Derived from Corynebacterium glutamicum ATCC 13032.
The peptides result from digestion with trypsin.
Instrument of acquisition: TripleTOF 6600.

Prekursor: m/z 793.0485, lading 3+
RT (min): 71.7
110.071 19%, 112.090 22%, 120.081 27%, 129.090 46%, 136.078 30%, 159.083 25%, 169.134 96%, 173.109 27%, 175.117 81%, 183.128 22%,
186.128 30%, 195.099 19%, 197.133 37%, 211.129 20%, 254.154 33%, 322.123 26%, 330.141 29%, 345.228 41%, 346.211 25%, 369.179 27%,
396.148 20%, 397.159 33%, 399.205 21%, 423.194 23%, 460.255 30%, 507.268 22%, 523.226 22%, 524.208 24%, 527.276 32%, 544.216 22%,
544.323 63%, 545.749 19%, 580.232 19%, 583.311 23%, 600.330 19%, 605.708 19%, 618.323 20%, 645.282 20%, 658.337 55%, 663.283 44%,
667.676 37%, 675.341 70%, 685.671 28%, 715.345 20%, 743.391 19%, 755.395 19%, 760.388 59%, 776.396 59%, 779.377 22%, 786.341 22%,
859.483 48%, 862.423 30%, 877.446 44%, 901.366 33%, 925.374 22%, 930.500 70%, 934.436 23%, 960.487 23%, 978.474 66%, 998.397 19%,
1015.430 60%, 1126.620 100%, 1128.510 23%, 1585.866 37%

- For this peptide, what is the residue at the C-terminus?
  It is arginine (R).

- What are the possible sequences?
  SDHGFLEDNLGTLTTTGGTDLGR
Posterior probability: 99%

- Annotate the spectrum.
  imm(H) = 110.07, imm(F) = 120.08, y1 = 175.12, y3 = 345.23, y4 = 460.26, b5 = 544.22, y6 = 618.32, y7 = 675.34, y8 = 776.40, b7 = 786.34, y9 = 877.45, b8 = 901.37, y10-H2O = 960.49, y10 = 978.47, b9-NH3 = 998.40, b9 = 1015.43, b10 = 1128.51

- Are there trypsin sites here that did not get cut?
  None present.

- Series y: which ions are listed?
  y1, y3, y4, y6, y7, y8, y9 and y10.